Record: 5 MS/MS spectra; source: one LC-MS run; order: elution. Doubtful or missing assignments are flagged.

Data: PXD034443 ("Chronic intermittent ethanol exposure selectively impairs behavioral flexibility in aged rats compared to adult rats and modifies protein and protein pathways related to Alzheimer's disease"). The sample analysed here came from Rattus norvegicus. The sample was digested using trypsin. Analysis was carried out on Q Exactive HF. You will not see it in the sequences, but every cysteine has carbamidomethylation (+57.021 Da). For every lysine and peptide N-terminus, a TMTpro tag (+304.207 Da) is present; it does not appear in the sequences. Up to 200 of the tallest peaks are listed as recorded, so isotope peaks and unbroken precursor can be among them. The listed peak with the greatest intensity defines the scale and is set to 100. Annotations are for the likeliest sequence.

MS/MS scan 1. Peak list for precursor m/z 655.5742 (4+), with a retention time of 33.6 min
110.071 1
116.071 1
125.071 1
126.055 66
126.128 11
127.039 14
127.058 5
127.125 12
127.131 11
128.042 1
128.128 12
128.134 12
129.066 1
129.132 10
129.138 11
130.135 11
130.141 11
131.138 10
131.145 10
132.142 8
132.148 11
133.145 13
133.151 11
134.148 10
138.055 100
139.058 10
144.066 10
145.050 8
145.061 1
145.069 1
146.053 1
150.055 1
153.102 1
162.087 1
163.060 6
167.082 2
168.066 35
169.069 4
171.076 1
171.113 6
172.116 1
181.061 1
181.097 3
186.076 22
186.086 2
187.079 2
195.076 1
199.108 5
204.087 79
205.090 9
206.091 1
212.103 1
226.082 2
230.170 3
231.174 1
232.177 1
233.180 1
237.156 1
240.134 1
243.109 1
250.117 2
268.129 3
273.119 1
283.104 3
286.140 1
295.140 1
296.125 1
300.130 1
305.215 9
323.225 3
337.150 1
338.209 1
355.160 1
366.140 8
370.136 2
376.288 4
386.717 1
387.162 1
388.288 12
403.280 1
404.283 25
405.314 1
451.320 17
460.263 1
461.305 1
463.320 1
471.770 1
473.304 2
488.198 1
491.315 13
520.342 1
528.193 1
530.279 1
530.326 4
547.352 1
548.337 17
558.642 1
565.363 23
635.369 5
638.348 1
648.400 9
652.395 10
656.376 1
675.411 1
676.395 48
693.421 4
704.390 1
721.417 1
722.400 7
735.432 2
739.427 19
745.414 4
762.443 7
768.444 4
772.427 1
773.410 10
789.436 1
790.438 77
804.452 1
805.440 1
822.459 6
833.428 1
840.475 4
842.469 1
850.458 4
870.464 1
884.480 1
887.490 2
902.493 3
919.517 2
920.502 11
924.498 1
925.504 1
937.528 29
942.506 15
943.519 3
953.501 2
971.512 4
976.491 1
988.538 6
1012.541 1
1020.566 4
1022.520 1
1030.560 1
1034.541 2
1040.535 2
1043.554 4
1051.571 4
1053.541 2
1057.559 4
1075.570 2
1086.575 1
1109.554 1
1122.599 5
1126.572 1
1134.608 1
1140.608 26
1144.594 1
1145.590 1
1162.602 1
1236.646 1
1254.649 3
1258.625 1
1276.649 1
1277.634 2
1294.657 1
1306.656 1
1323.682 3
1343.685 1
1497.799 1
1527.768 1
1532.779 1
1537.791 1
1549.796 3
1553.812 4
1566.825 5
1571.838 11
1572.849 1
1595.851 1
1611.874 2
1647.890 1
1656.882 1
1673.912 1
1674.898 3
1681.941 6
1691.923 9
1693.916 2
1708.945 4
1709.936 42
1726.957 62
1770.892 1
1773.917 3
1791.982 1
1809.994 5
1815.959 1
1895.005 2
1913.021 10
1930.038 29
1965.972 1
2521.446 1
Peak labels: 451.320 y1 +K; 565.363 y2 +N; 652.395 y3 +S; 739.427 y4 +S; 840.475 y5 +T; 937.528 y6 +P; 1051.571 y7 +N; 1323.682 y10 +SGQ; 404.283 b1 +V; 491.315 b2 +S; 548.337 b3 +G; 676.395 b4 +Q; 790.438 b5 +N; 887.490 b6 +P; 988.538 b7 +T; 1075.570 b8 +S; 1162.602 b9 +S; 547.352 y2-H2O; 635.369 y3-NH3; 721.417 y4-H2O; 722.400 y4-NH3; 822.459 y5-H2O; 919.517 y6-H2O; 920.502 y6-NH3; 460.263 y6-H2O++; 1034.541 y7-NH3; 473.304 b2-H2O; 530.326 b3-H2O; 773.410 b5-NH3; 971.512 b7-NH3; 1057.559 b8-H2O; 376.288 a1; 648.400 a4; 762.443 a5; 1134.608 a9; 138.055 ox HexNAc fragment; 144.066 ox HexNAc fragment; 168.066 ox HexNAc-2H2O; 186.076 ox HexNAc-H2O; 204.087 ox HexNAc; 366.140 ox HexHexNAc; 1726.957 Y0; 1930.038 Y1; 145.061 int. SG; 171.113 int. PT-CO; 181.097 int. PT-H2O; 186.086 int. GQ; 199.108 int. PT; 212.103 int. NP; 243.109 int. QN; 268.129 int. PTS-H2O; 273.119 int. SGQ; 286.140 int. PTS; 300.130 int. GQN; 387.162 int. SGQN; 305.215 tag ion; 126.128 tag reporter; 127.125 tag reporter; 127.131 tag reporter; 128.128 tag reporter; 128.134 tag reporter; 129.132 tag reporter; 129.138 tag reporter; 130.135 tag reporter; 130.141 tag reporter; 131.138 tag reporter; 131.145 tag reporter; 132.142 tag reporter; 132.148 tag reporter; 133.145 tag reporter; 133.151 tag reporter; 134.148 tag reporter; 139.058 ox HexNAc fragment iso1; 145.069 ox HexNAc fragment iso1; 169.069 ox HexNAc-2H2O iso1; 172.116 int. PT-CO iso1; 187.079 ox HexNAc-H2O iso1; 205.090 ox HexNAc iso1; 206.091 ox HexNAc iso2
Candidate sequences:
1) VSGQNPTSSN(+892.32)K (0.90)

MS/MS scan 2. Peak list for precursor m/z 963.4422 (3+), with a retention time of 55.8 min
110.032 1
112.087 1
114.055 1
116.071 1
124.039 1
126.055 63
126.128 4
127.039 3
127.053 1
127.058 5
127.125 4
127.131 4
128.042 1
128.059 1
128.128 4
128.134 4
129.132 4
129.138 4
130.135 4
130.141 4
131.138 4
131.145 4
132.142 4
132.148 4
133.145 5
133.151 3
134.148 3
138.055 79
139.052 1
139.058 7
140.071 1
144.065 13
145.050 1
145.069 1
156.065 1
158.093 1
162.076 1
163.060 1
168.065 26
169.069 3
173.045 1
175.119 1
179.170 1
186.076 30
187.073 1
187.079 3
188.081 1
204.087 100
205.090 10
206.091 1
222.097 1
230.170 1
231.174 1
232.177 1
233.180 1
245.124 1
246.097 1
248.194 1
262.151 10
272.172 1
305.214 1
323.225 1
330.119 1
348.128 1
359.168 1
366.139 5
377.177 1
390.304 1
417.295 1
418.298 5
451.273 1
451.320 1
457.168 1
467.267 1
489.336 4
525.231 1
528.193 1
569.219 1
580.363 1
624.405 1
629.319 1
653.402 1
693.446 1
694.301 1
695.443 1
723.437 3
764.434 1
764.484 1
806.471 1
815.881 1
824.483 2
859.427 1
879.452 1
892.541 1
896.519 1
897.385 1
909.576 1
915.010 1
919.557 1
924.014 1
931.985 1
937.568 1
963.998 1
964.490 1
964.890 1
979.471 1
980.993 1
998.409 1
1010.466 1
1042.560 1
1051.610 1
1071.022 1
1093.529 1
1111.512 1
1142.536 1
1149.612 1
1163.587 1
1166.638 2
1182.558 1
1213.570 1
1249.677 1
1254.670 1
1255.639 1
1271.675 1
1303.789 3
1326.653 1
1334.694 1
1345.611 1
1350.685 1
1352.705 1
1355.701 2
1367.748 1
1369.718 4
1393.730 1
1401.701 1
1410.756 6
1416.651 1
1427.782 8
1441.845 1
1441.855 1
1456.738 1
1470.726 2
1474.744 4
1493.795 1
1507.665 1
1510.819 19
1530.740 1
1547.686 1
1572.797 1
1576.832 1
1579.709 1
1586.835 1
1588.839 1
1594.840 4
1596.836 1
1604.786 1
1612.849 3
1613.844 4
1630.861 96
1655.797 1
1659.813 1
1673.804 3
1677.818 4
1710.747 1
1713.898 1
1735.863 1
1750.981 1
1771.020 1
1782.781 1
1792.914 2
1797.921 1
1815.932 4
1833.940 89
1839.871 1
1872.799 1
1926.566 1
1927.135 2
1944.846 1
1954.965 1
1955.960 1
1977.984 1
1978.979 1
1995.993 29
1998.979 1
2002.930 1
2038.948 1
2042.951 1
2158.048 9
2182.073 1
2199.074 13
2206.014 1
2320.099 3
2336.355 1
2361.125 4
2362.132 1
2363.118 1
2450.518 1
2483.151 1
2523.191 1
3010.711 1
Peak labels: 175.119 y1 +R; 262.151 y2 +S; 418.298 b1 +L; 489.336 b2 +A; 723.437 b4 +YA; 824.483 b5 +T; 937.568 b6 +I; 1166.638 b8 +ND; 359.168 y3-H2O; 390.304 a1; 695.443 a4; 909.576 a6; 138.055 ox HexNAc fragment; 144.065 ox HexNAc fragment; 168.065 ox HexNAc-2H2O; 186.076 ox HexNAc-H2O; 204.087 ox HexNAc; 366.139 ox HexHexNAc; 1427.782 Y0; 1630.861 Y1; 1833.940 Y2; 1995.993 Y3; 2158.048 Y4; 2320.099 Y5; 112.087 imm(R-NH3); 305.214 tag ion; 126.128 tag reporter; 127.125 tag reporter; 127.131 tag reporter; 128.128 tag reporter; 128.134 tag reporter; 129.132 tag reporter; 129.138 tag reporter; 130.135 tag reporter; 130.141 tag reporter; 131.138 tag reporter; 131.145 tag reporter; 132.142 tag reporter; 132.148 tag reporter; 133.145 tag reporter; 133.151 tag reporter; 134.148 tag reporter; 139.058 ox HexNAc fragment iso1; 145.069 ox HexNAc fragment iso1; 169.069 ox HexNAc-2H2O iso1; 187.079 ox HexNAc-H2O iso1; 188.081 ox HexNAc-H2O iso2; 205.090 ox HexNAc iso1; 206.091 ox HexNAc iso2
Candidate sequences:
1) LAYATIN(+1460.53)DSR (0.90)

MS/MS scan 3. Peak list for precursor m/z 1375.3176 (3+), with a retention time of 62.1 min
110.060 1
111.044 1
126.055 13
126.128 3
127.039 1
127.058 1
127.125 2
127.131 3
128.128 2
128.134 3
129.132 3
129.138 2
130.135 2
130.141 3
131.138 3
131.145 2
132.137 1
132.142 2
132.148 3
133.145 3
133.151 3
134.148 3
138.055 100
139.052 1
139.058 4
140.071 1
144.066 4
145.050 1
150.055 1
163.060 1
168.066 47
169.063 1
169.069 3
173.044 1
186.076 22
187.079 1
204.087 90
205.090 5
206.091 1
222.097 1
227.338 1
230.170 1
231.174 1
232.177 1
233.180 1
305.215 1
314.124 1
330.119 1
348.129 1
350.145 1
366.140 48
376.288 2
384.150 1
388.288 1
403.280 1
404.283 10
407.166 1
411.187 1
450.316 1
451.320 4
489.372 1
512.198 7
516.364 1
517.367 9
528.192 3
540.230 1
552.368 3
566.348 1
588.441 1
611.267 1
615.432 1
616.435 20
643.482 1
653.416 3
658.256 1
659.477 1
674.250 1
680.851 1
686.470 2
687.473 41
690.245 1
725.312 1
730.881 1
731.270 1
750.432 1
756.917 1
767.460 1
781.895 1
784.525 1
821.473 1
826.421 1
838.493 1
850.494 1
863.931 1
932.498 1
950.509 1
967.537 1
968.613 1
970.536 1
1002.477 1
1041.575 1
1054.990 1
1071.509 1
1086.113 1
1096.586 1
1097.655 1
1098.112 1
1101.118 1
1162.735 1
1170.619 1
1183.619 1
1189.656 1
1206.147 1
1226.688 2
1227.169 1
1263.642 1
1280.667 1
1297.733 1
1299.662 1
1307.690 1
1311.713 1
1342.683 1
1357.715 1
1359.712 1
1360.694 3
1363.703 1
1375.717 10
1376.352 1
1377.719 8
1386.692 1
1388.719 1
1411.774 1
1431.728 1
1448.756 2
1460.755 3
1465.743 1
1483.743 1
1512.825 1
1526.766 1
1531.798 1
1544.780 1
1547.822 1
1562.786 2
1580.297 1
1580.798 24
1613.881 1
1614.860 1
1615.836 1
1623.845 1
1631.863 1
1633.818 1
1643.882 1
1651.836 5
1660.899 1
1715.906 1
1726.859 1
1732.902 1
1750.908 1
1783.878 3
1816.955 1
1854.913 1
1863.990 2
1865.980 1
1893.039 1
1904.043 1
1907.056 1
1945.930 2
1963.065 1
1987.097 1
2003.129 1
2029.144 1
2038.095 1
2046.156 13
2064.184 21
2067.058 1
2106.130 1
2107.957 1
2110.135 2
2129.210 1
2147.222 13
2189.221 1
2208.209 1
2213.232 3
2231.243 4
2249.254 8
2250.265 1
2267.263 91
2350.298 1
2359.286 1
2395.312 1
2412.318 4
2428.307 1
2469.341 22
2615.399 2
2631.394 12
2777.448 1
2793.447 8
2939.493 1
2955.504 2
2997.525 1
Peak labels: 451.320 y1 +K; 552.368 y2 +T; 653.416 y3 +T; 1377.719 y10; 1448.756 y11 +A; 1660.899 y13 +LV; 404.283 b1 +V; 517.367 b2 +L; 616.435 b3 +V; 687.473 b4 +A; 784.525 b5 +P; 1097.655 b8 +PSE; 1226.688 b9 +E; 1297.733 b10 +A; 1360.694 y10-NH3; 1431.728 y11-NH3; 376.288 a1; 588.441 a3; 659.477 a4; 138.055 ox HexNAc fragment; 144.066 ox HexNAc fragment; 168.066 ox HexNAc-2H2O; 186.076 ox HexNAc-H2O; 204.087 ox HexNAc; 366.140 ox HexHexNAc; 512.198 ox HexHexNAcFuc; 528.192 ox Hex2HexNAc; 2064.184 Y0; 2267.263 Y1; 411.187 int. PPSE; 540.230 int. PPSEE; 611.267 int. PPSEEA; 305.215 tag ion; 126.128 tag reporter; 127.125 tag reporter; 127.131 tag reporter; 128.128 tag reporter; 128.134 tag reporter; 129.132 tag reporter; 129.138 tag reporter; 130.135 tag reporter; 130.141 tag reporter; 131.138 tag reporter; 131.145 tag reporter; 132.137 tag reporter; 132.142 tag reporter; 132.148 tag reporter; 133.145 tag reporter; 133.151 tag reporter; 134.148 tag reporter; 139.058 ox HexNAc fragment iso1; 169.069 ox HexNAc-2H2O iso1; 187.079 ox HexNAc-H2O iso1; 205.090 ox HexNAc iso1; 206.091 ox HexNAc iso2
Candidate sequences:
1) VLVAPPSEEANTTK, glycosylated (about 2060 Da of glycan, composition uncertain) (0.90)

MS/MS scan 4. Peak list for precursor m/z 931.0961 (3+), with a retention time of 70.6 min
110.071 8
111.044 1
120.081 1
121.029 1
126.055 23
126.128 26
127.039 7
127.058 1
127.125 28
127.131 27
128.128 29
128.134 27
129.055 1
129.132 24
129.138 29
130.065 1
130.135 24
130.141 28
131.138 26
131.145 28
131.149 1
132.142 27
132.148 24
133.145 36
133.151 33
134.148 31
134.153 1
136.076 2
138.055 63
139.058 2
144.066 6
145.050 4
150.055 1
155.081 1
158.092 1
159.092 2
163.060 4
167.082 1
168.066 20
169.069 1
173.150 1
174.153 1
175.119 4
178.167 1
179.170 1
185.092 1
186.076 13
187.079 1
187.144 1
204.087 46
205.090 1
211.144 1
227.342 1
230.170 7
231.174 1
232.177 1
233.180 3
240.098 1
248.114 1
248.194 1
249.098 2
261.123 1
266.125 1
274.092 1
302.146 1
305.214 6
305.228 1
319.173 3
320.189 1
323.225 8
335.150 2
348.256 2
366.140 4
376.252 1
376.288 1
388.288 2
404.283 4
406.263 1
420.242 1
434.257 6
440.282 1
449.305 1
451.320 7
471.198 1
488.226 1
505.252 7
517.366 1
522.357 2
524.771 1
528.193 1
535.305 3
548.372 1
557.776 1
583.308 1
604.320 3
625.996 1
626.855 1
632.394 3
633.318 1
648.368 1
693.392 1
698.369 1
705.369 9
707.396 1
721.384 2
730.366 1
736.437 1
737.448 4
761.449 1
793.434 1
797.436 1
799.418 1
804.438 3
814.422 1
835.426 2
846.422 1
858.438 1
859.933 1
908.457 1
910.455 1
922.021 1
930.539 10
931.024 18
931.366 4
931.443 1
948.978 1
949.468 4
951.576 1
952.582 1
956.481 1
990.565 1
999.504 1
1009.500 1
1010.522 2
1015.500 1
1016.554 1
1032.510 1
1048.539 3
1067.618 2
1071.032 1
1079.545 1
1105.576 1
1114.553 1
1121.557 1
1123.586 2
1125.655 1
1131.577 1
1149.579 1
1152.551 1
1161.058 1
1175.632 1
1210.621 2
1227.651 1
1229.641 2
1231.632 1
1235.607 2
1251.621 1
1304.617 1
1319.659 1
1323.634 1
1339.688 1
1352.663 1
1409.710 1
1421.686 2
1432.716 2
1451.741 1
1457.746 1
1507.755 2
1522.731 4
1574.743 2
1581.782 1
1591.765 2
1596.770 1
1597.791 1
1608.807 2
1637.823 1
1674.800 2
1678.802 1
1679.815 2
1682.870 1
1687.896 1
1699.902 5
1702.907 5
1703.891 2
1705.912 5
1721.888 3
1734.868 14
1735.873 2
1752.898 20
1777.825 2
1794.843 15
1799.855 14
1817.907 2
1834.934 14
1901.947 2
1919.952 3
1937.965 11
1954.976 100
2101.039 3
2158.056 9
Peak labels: none made
Candidate sequences: unknown

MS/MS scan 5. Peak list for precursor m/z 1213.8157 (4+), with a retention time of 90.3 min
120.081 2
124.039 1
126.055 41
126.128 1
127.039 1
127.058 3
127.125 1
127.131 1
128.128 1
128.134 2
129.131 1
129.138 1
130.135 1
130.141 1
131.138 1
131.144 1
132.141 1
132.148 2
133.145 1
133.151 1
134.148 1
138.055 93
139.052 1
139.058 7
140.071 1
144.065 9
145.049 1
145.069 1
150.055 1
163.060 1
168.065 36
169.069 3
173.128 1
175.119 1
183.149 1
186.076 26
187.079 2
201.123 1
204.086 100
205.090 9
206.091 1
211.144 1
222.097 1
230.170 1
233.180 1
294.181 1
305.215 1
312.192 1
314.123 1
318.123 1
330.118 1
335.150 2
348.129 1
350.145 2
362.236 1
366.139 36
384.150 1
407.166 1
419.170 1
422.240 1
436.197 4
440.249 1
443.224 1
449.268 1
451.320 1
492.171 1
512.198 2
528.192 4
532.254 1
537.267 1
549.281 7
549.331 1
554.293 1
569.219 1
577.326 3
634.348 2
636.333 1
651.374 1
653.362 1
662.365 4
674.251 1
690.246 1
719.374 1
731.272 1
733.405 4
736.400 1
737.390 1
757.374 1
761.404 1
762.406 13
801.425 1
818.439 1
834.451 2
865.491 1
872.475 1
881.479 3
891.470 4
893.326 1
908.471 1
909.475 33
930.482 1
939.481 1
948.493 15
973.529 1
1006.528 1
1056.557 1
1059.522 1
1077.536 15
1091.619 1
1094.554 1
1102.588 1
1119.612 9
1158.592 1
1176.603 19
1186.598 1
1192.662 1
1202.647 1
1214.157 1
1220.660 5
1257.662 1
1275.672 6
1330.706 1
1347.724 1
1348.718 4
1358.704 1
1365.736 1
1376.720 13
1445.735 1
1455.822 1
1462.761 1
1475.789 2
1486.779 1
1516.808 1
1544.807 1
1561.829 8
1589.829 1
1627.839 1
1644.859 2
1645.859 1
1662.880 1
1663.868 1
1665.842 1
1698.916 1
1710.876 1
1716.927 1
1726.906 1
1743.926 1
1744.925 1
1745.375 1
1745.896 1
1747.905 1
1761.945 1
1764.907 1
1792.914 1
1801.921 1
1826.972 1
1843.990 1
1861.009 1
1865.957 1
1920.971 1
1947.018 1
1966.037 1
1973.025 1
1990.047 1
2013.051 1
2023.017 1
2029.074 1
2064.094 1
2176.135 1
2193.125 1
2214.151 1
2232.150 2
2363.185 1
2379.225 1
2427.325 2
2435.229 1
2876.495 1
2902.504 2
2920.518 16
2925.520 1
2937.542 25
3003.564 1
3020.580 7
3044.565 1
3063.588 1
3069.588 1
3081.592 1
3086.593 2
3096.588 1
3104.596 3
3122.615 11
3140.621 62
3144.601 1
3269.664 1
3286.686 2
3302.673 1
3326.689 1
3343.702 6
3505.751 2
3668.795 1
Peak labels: 175.119 y1 +R; 335.150 y2 +C; 436.197 y3 +T; 549.281 y4 +L; 662.365 y5 +I; 733.405 y6 +A; 834.451 y7 +T; 891.470 y8 +G; 948.493 y9 +G; 1077.536 y10 +E; 1176.603 y11 +V; 1275.672 y12 +V; 1376.720 y13 +T; 1475.789 y14 +V; 2029.074 y19; 449.268 b2 +GS; 577.326 b3 +Q; 634.348 b4 +G; 762.406 b5 +Q; 909.475 b6 +F; 1006.528 b7 +P; 1119.612 b8 +L; 1220.660 b9 +T; 1348.718 b10 +Q; 1462.761 b11 +N; 1561.829 b12 +V; 1059.522 y10-H2O; 1158.592 y11-H2O; 1202.647 b9-H2O; 1330.706 b10-H2O; 1644.859 b13-H2O; 1744.925 b14-NH3; 881.479 a6; 1091.619 a8; 1192.662 a9; 138.055 ox HexNAc fragment; 144.065 ox HexNAc fragment; 168.065 ox HexNAc-2H2O; 186.076 ox HexNAc-H2O; 204.086 ox HexNAc; 366.139 ox HexHexNAc; 512.198 ox HexHexNAcFuc; 528.192 ox Hex2HexNAc; 2937.542 Y0; 3140.621 Y1; 3286.686 Y1+Fuc; 3343.702 Y2; 3505.751 Y3; 173.128 int. VT-CO; 183.149 int. PL-CO; 201.123 int. VT; 211.144 int. PL; 294.181 int. PLT-H2O; 312.192 int. PLT; 440.249 int. PLTQ; 443.224 int. TQNV; 554.293 int. PLTQN; 653.362 int. PLTQNV; 120.081 imm(F); 305.215 tag ion; 126.128 tag reporter; 127.125 tag reporter; 127.131 tag reporter; 128.128 tag reporter; 128.134 tag reporter; 129.131 tag reporter; 129.138 tag reporter; 130.135 tag reporter; 130.141 tag reporter; 131.138 tag reporter; 131.144 tag reporter; 132.141 tag reporter; 132.148 tag reporter; 133.145 tag reporter; 133.151 tag reporter; 134.148 tag reporter; 139.058 ox HexNAc fragment iso1; 145.069 ox HexNAc fragment iso1; 169.069 ox HexNAc-2H2O iso1; 187.079 ox HexNAc-H2O iso1; 205.090 ox HexNAc iso1; 206.091 ox HexNAc iso2; 1645.859 b13-H2O iso1
Candidate sequences:
1) GSQGQFPLTQNVTVVEGGTAILTCR carrying about 1915 Da of N-glycan of unsettled composition (0.90)